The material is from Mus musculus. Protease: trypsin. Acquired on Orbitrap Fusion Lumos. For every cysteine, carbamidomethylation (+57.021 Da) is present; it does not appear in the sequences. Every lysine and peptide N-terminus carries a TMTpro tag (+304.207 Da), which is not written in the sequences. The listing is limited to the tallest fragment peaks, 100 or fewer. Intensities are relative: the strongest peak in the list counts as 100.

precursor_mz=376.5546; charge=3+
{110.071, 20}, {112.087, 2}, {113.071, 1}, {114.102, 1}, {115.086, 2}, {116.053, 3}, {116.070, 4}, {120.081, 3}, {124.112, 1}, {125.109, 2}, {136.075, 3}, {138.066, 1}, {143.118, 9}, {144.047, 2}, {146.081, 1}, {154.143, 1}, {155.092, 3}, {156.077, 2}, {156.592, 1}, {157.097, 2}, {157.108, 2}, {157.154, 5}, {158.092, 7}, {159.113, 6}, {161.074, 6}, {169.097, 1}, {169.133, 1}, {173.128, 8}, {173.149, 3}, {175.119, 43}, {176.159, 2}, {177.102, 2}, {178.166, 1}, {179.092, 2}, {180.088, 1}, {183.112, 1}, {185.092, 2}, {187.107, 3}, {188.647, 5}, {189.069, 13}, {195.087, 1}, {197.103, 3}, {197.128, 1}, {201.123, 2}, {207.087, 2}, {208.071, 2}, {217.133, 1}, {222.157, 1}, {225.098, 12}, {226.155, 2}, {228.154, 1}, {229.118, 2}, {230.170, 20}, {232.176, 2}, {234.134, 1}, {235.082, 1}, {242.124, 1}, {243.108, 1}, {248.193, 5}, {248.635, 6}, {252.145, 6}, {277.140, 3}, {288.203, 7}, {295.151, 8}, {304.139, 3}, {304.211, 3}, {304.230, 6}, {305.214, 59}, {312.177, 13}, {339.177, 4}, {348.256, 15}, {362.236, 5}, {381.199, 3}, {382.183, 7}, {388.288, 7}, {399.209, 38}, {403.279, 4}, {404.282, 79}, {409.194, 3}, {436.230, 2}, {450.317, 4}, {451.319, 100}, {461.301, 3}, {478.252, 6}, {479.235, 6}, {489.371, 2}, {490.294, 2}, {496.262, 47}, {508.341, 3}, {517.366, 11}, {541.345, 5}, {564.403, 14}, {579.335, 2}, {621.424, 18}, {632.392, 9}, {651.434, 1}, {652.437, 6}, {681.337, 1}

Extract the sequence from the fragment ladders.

The uncharged mass of the precursor at m/z 376.5546 (3+) is 1126.642 Da.

y ions in order from the C-terminus, measured from water plus a proton (19.018):
y1 175.119: +156.101 = R
y2 312.177: +137.058 = H
y3 399.209: +87.032 = S
y4 496.262: +97.053 = P
How far from the last y ion to MH+? 631.39 = a gap that this step does not resolve

The b ladder begins at 1.007 (a proton) and is read from the N-terminus:
b1 404.282: +403.275 = V with the terminal +304.21
b2 517.366: +113.084 = L/I
b3 632.392: +115.026 = D

The match is VLDPSHR (calculated mass 1126.642 Da). The steps do not tell L from I, so the letters chosen there are not shown by the ladders.

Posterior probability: 99%
Peak annotations:
404.282: b(1)
305.214: whole tag
496.262: y(4)
175.119: y(1)
399.209: y(3)
110.071: H immonium
312.177: y(2)
225.098: int. SH
517.366: b(2)
632.392: b(3)
295.151: y(2)-17
158.092: y(1)-17
382.183: y(3)-17
478.252: y(4)-18
248.635: y(4)^2+
479.235: y(4)-17
381.199: y(3)-18
197.103: int. SH-28
157.097: int. PS-28
112.087: R-17 immonium
185.092: int. PS
229.118: int. LD
207.087: int. SH-18
489.371: a(2)
157.108: y(1)-18
201.123: int. LD-28
156.592: y(2)^2+